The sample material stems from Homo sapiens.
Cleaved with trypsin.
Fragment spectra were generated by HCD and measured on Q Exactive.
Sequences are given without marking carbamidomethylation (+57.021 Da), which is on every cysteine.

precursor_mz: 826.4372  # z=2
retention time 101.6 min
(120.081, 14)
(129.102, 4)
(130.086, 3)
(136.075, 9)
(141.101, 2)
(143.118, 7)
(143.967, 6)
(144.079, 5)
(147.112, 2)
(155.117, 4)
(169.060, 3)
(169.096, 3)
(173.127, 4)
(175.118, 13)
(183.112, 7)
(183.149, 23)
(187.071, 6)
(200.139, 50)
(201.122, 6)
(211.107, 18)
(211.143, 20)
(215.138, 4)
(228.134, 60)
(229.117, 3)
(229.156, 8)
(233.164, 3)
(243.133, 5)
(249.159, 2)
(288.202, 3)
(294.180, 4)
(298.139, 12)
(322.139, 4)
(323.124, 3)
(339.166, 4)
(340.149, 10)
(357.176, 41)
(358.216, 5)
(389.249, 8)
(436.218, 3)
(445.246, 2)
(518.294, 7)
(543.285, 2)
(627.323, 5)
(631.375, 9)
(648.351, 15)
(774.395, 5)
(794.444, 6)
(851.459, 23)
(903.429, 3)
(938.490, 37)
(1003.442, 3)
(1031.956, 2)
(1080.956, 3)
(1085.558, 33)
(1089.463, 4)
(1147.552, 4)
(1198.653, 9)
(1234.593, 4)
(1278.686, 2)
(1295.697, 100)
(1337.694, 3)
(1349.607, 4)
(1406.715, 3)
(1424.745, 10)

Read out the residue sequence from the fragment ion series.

The precursor m/z of 826.4372 at charge 2+ translates to a neutral mass of 1650.860 Da.

The y series is read from the C-terminus and starts from water plus a proton (19.018):
y1 175.118: +156.100 = R
y2 288.202: +113.084 = L/I
y3 389.249: +101.047 = T
y4 518.294: +129.045 = E
y5 631.375: +113.081 = L/I
y6 794.444: +163.069 = Y
y7 851.459: +57.015 = G
y8 938.490: +87.031 = S
y9 1085.558: +147.068 = F
y10 1198.653: +113.095 = L/I
y11 1295.697: +97.044 = P
y12 1424.745: +129.048 = E
Last y -> MH+ (whole peptide): 227.12 = a gap, perhaps A + R, or L/I + N, or Q + V

b ladder (N-terminus first), start = proton (1.007):
b2 228.134: +227.127 = a gap, perhaps A + R, or L/I + N, or Q + V
b3 357.176: +129.042 = E

What the steps support is (227.127 Da)EPLFSGYLETLR; they leave the rest open. L is written for L/I.

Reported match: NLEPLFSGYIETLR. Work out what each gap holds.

Gap 227.127 -> NL (227.127)
Whole peptide: calculated 1650.862 Da, measured 1650.860.

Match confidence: 0.99
Ions assigned:
- y11, 1295.70
- b2, 228.13
- a2, 200.14
- b3, 357.18
- y8, 938.49
- y9, 1085.56
- y7, 851.46
- internal PL-CO, 183.15
- internal PL, 211.14
- b2-NH3, 211.11
- y11(2+), 648.35
- F immonium, 120.08
- y1, 175.12
- y12, 1424.75
- b3-NH3, 340.15
- y10, 1198.65
- y5, 631.38
- Y immonium, 136.08
- y3, 389.25
- y4, 518.29
- y6, 794.44
- internal LE, 243.13
- internal TL, 215.14
- b3-H2O, 339.17
- y2, 288.20
- y12-H2O, 1406.72
- b4-H2O, 436.22
- internal PLFS, 445.25
- y9(2+), 543.29